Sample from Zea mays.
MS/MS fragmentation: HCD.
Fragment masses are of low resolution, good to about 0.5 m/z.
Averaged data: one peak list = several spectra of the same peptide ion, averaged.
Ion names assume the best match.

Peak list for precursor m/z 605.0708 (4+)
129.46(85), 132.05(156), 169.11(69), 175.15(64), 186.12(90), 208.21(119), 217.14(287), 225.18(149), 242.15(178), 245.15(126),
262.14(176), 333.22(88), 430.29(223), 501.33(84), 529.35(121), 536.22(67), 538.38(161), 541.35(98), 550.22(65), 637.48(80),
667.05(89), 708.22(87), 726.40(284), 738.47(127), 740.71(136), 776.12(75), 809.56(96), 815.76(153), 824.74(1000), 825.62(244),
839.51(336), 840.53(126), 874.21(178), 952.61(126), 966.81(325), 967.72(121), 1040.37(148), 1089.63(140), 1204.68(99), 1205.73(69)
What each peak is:
| m/z | ion |
|---|---|
| 175.15 | y1 |
| 262.14 | y2 |
| 538.38 | y4 |
| 637.48 | y5 |
| 738.47 | y6 |
| 839.51 | y7 |
| 952.61 | y8 |
| 1089.63 | y9 |
| 1204.68 | y10 |
| 667.05 | y11(2+) |
| 740.71 | y12(2+) |
| 776.12 | y13(2+) |
| 824.74 | y14(2+) |
| 550.22 | y14(3+) |
| 874.21 | y15(2+) |
| 966.81 | y17(2+) |
| 1040.37 | y18(2+) |
| 726.40 | y19(3+) |
| 242.15 | b2 |
| 245.15 | y2-NH3 |
| 225.18 | b2-NH3 |
| 1205.73 | y10 iso1 |
Proposed sequence: LQPFGQVPAFKDHLTTVFESR [99%]
Formula: C112H169N29O31
Calculated mass: 2416.2539 Da
Residues the ladder does not order: L1-Q2, G5-Q6, F18-E19